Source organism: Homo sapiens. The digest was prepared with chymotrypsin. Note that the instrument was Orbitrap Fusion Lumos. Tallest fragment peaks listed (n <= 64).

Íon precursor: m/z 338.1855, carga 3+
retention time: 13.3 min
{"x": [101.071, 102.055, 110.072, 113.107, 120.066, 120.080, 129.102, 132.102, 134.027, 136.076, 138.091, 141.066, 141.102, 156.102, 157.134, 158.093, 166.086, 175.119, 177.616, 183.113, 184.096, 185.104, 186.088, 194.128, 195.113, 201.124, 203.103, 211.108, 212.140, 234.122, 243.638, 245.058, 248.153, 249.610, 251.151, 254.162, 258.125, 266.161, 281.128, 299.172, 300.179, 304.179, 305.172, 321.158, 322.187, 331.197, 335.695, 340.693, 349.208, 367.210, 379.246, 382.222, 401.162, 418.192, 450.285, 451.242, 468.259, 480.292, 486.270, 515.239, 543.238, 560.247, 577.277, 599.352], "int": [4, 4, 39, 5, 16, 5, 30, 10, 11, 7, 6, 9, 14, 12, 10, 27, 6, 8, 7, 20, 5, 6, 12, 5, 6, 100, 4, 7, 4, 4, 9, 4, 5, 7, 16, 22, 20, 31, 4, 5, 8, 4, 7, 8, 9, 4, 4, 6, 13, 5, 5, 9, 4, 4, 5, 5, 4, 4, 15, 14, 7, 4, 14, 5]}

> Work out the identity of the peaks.
120.066 (y1+ +T) | 349.208 (y3+ +KT) | 486.270 (y4+ +H) | 243.638 (y4++) | 599.352 (y5+ +L) | 300.179 (y5++) | 335.695 (y6++ +A) | 102.055 (y1-H2O+) | 203.103 (y2-H2O+) | 331.197 (y3-H2O+) | 468.259 (y4-H2O+) | 211.108 (b2-H2O+) | 201.124 (a2+) | 299.172 (int(LNA)) | 322.187 (int(ALH)) | 367.210 (int(HKT)) | 379.246 (int(LHK)) | 450.285 (int(ALHK)) | 480.292 (int(LHKT)) | 110.072 (imm(H))

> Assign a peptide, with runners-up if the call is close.
1. DLNALHKTT, confident, 99%

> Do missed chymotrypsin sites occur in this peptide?
The number of missed sites is 2: after L2 and L5.

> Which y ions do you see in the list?
y1, y3, y4, y5 and y6.

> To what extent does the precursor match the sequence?
From the calculated m/z, 338.1856, an error of -0.2 ppm follows.

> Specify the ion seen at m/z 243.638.
Ion: y4++. m/z: 243.638. Corresponds to the last 4 residues (HKTT), charge 2+.